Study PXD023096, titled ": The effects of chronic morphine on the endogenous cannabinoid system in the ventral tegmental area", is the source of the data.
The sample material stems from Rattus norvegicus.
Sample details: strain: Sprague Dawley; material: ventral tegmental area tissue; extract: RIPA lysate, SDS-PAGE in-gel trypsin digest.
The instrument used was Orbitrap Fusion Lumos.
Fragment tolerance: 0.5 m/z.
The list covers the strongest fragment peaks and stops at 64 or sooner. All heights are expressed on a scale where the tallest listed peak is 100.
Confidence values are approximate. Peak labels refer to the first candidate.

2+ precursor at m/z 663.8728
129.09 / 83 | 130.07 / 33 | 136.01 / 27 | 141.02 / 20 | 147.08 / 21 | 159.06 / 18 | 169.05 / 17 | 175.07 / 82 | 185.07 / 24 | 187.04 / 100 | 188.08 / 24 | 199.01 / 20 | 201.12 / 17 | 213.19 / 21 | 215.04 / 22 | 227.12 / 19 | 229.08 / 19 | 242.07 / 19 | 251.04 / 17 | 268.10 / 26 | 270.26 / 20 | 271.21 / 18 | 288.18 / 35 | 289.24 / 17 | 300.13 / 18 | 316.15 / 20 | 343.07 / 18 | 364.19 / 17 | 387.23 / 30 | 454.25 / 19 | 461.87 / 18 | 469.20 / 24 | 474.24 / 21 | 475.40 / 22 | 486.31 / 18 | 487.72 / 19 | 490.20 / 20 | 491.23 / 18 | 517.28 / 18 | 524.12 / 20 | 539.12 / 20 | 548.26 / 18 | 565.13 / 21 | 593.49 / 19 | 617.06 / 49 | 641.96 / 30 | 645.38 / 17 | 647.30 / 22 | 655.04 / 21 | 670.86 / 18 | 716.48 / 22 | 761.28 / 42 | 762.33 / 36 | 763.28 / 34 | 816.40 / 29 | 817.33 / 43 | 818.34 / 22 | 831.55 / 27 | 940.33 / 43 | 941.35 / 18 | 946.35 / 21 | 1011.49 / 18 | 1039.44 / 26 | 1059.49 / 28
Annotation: y1 at 175.07; b2-NH3 at 251.04; b2 at 268.10; y2 at 288.18; b3-NH3 at 364.19; y3 at 387.23; prec-H2O++ at 655.04; y6 at 716.48; y7 at 817.33; y7 M+1 at 818.34; b8 at 940.33; b8 M+1 at 941.35; y8 at 946.35; a9 at 1011.49; b9 at 1039.44; y9 at 1059.49
Best match: (-17.03)-QRLETVTEVIR [high, 99%]
Calculated mass: 1325.7303 Da
Mass error: +0.6 ppm
Bond coverage: 7 of 10
Order not shown by the fragments: Q1-R2, V6-E8